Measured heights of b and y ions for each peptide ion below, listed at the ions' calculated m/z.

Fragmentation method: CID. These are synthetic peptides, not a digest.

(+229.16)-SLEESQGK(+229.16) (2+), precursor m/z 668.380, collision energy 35
317.2022 5 b1
324.6975 2 y4 2+
376.2757 29 y1
389.2188 11 y5 2+
430.2863 17 b2
433.2972 23 y2
453.7401 8 y6 2+
510.2822 6 y7 2+
559.3289 38 b3
561.3558 20 y3
648.3878 50 y4
688.3715 100 b4
775.4035 17 b5
777.4304 33 y5
903.4621 23 b6
906.4730 17 y6
960.4836 20 b7
1019.5571 15 y7

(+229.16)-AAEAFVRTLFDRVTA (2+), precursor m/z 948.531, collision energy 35
301.2073 5 b1
372.2444 6 b2
446.2722 57 y4
487.7847 2 b7 2+
501.2870 20 b3
538.3085 1 b8 2+
561.2991 2 y5
572.3242 11 b4
594.8505 2 b9 2+
662.8723 2 y11 2+
668.3848 4 b10 2+
698.3908 31 y12 2+
708.3675 4 y6
719.3926 14 b5
725.8983 43 b11 2+
762.9121 3 y13 2+
798.4307 4 y14 2+
803.9488 24 b12 2+
818.4610 14 b6
821.4516 6 y7
853.4830 15 b13 2+
904.0068 17 b14 2+
922.4993 19 y8
974.5621 8 b7
1075.6097 2 b8
1177.6688 1 y10
1188.6938 4 b9
1335.7622 5 b10
1395.7743 5 y12
1450.7892 100 b11
1705.9587 2 b13

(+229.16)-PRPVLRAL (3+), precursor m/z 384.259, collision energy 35
132.1019 9 y1
203.1390 3 y2
242.1657 100 b2 2+
327.2230 21 b1
334.7263 30 y6 2+
340.2263 24 b4 2+
359.2401 10 y3
396.7683 7 b5 2+
412.7769 1 y7 2+
472.3242 43 y4
474.8188 3 b6 2+
483.3241 7 b2
510.3374 24 b7 2+
571.3926 10 y5
668.4454 48 y6

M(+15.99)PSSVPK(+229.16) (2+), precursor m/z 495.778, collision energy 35
245.0954 8 b2
330.2181 1 y4 2+
332.1275 4 b3
373.7341 1 y5 2+
376.2757 16 y1
419.1595 36 b4
422.2605 2 y6 2+
473.3285 100 y2
518.2279 18 b5
572.3969 50 y3
615.2807 5 b6
659.4290 8 y4
746.4610 10 y5
843.5137 10 y6

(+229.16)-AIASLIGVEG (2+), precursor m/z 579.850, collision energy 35
205.0819 21 y2
361.1718 12 y4
414.2914 2 b2
474.2558 9 y5
485.3285 5 b3
685.4446 14 b5
798.5287 49 b6
855.5501 30 b7
954.6185 100 b8

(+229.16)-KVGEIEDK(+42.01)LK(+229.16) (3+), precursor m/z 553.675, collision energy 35
330.2363 3 y3 2+
376.2757 65 y1
378.7445 4 b5 2+
387.7498 6 y4 2+
443.2658 13 b6 2+
452.2711 6 y5 2+
457.3336 2 b2
489.3598 34 y2
500.7793 9 b7 2+
508.8131 3 y6 2+
514.3550 1 b3
585.8320 40 b8 2+
642.3741 100 b9 2+
643.3976 18 b4
659.4653 5 y3
756.4817 7 b5
774.4922 6 y4
885.5243 5 b6
903.5349 2 y5

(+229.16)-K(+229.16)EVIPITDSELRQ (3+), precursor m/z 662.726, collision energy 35
294.2177 4 b1 2+
303.1775 2 y2
358.7390 66 b2 2+
408.2732 86 b3 2+
416.2616 24 y3
464.8152 100 b4 2+
513.3416 12 b5 2+
529.7775 6 y9 2+
545.3042 2 y4
569.8837 19 b6 2+
586.3195 2 y10 2+
587.4281 2 b1
620.4075 36 b7 2+
632.3362 42 y5
635.8537 1 y11 2+
677.9210 46 b8 2+
716.4707 4 b2
721.4370 9 b9 2+
747.3632 9 y6
785.9583 46 b10 2+
815.5391 14 b3
842.5003 7 b11 2+
848.4108 29 y7
920.5508 3 b12 2+
928.6232 37 b4
961.4949 7 y8
1058.5476 82 y9
1138.7600 1 b6
1171.6317 10 y10
1270.7002 3 y11

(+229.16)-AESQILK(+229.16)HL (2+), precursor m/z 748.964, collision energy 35
269.1608 4 y2
301.2073 5 b1
430.2499 14 b2
517.2819 4 b3
534.3423 3 y7 2+
598.8636 3 y8 2+
614.8869 89 b7 2+
626.4187 20 y3
645.3405 19 b4
683.4164 100 b8 2+
739.5027 31 y4
758.4246 11 b5
852.5869 8 y5
871.5087 18 b6
980.6454 3 y6
1067.6775 18 y7
1196.7201 8 y8
1228.7666 10 b7

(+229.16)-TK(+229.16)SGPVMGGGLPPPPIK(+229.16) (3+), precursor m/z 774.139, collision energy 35
293.7099 3 y3 2+
342.2363 18 y4 2+
376.2757 5 y1
390.7627 9 y5 2+
439.2891 69 y6 2+
489.3598 2 y2
514.8289 2 b6 2+
580.3491 3 b7 2+
586.4125 8 y3
608.8599 2 b8 2+
637.3705 1 b9 2+
665.8813 16 b10 2+
683.4653 15 y4
688.4758 3 b2
722.4233 100 b11 2+
780.5181 6 y5
877.5709 58 y6
973.0709 1 b16 2+
995.5998 1 y16 2+
1161.7194 1 y10
1443.8394 30 b11

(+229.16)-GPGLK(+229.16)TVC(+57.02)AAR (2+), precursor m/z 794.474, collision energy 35
246.1561 3 y2
287.1917 11 b1
288.6497 2 y5 2+
317.1932 4 y3
339.1736 2 y6 2+
441.2659 8 b3
456.3076 5 b5 2+
477.2238 10 y4
506.8314 8 b6 2+
517.8026 1 y7 2+
554.3500 12 b4
556.3656 11 b7 2+
574.3446 6 y8 2+
576.2922 16 y5
602.8553 9 y9 2+
636.3809 25 b8 2+
651.3817 100 y10 2+
671.8995 34 b9 2+
677.3399 32 y6
707.4180 79 b10 2+
911.6078 14 b5
1012.6555 14 b6
1034.5978 26 y7
1111.7240 31 b7
1147.6819 12 y8
1204.7034 4 y9
1271.7546 6 b8
1301.7561 40 y10
1342.7917 14 b9
1413.8289 53 b10

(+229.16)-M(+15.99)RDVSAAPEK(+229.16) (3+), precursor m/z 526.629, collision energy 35
301.6892 4 y3 2+
324.6705 2 b3 2+
376.2757 2 y1
488.7578 2 b7 2+
505.3183 100 y2
602.3711 6 y3